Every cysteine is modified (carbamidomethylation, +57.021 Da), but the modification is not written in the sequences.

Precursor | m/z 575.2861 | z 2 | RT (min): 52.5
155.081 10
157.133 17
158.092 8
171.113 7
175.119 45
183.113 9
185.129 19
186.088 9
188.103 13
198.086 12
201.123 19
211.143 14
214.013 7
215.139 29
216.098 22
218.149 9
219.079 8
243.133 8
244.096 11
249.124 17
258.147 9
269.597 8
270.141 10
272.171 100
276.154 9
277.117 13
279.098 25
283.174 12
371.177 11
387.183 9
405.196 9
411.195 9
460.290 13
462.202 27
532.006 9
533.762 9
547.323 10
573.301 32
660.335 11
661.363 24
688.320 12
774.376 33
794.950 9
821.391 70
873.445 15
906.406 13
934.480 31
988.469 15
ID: NTICNATSLR 99%
Modified residues: only the fixed ones | Elemental formula: C45H80N16O17S | Monoisotopic mass: 1148.5608 Da | Precursor mass error: -2.7 ppm | Bonds covered: 5 of 9 | Taxon: Aquifex aeolicus | Cleavage: one end was not made by the enzyme | Residues the ladder does not order: N1-T2, A6-L9
Fragment matches:
y1-17: 158.092
y1: 175.119
a2: 188.103
b2-18: 198.086
b2: 216.098
y7(2+): 411.195
y5: 547.323
y6: 661.363
y7: 821.391
y8: 934.480

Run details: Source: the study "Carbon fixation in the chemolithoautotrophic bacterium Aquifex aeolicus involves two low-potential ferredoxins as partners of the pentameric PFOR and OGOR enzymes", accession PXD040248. Organism: Aquifex aeolicus. Recorded for this sample: strain: VF5; material: cells; medium: SME mineral medium with thiosulfate under H2/CO2; time: late exponential phase; extract: total protein extract (5% SDS), S-Trap digestion. The digest was prepared with trypsin. Instrument: Q Exactive; fragmentation: HCD.